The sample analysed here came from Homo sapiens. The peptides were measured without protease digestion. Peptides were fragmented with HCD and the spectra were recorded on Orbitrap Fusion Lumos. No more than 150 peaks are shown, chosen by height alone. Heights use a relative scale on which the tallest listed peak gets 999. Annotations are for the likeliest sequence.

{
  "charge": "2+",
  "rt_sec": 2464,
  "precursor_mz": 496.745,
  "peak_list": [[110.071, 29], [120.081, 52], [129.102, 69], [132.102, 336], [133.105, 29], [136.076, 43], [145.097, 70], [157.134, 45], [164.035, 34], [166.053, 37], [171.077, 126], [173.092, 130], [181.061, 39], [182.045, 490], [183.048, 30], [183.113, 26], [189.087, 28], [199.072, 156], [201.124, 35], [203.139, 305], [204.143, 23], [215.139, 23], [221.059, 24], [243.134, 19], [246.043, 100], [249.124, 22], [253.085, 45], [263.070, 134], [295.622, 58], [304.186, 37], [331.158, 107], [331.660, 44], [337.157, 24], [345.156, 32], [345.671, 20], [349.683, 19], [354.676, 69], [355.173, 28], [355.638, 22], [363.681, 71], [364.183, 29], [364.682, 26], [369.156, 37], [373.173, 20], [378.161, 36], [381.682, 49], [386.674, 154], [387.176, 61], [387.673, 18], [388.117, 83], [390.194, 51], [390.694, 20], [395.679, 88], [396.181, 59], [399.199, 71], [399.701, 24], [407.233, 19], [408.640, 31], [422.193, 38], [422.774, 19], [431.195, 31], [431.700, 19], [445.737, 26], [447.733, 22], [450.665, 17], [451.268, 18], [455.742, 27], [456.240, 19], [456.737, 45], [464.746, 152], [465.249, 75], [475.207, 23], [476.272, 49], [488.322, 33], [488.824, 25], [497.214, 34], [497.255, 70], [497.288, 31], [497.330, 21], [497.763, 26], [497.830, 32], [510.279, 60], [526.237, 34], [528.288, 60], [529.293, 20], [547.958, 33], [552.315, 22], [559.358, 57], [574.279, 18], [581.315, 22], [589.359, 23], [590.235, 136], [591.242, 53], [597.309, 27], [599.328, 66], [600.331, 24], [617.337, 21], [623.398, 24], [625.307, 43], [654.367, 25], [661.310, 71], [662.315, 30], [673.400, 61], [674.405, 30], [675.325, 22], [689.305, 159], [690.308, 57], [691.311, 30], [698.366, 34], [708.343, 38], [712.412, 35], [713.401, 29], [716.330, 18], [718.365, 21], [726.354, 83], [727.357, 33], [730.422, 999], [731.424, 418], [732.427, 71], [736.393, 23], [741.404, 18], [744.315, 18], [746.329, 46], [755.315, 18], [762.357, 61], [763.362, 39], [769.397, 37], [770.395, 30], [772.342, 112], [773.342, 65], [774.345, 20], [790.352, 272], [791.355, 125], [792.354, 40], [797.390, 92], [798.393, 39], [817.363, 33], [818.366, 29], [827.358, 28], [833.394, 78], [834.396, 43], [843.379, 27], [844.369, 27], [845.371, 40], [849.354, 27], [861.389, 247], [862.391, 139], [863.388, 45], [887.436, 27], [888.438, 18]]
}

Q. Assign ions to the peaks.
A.
132.102: y1
133.105: y1 13C
145.097: internal-TA-CO
173.092: internal-TA
183.113: internal-VT-H2O
199.072: b2-CH4SO
201.124: internal-VT
203.139: y2
204.143: y2 13C
263.070: b2
295.622: b5²⁺
304.186: y3
345.156: b6²⁺
386.674: b7-H2O²⁺
387.176: b7-H2O²⁺ 13C
395.679: b7²⁺
396.181: b7²⁺ 13C
422.193: b8-H2O²⁺
431.195: b8²⁺
431.700: b8²⁺ 13C
464.746: precursor-CH4SO²⁺
465.249: precursor-CH4SO²⁺ 13C
475.207: internal-M(+15.99)GNR
526.237: b5-CH4SO
559.358: y5
590.235: b5
591.242: b5 13C
625.307: b6-CH4SO
661.310: a6
662.315: a6 13C
673.400: y6
674.405: y6 13C
689.305: b6
690.308: b6 13C
691.311: b6 13C2
712.412: y7-H2O
713.401: y7-NH3
726.354: b7-CH4SO
727.357: b7-CH4SO 13C
730.422: y7
731.424: y7 13C
732.427: y7 13C2
762.357: a7
763.362: a7 13C
772.342: b7-H2O
773.342: b7-H2O 13C
774.345: b7-H2O 13C2
790.352: b7
791.355: b7 13C
792.354: b7 13C2
797.390: b8-CH4SO
798.393: b8-CH4SO 13C
833.394: a8
834.396: a8 13C
843.379: b8-H2O
844.369: b8-NH3
861.389: b8
862.391: b8 13C
863.388: b8 13C2

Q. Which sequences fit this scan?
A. DM(+15.99)GNRVTAL (0.99)

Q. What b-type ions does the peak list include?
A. b2, b5, b6, b7 and b8.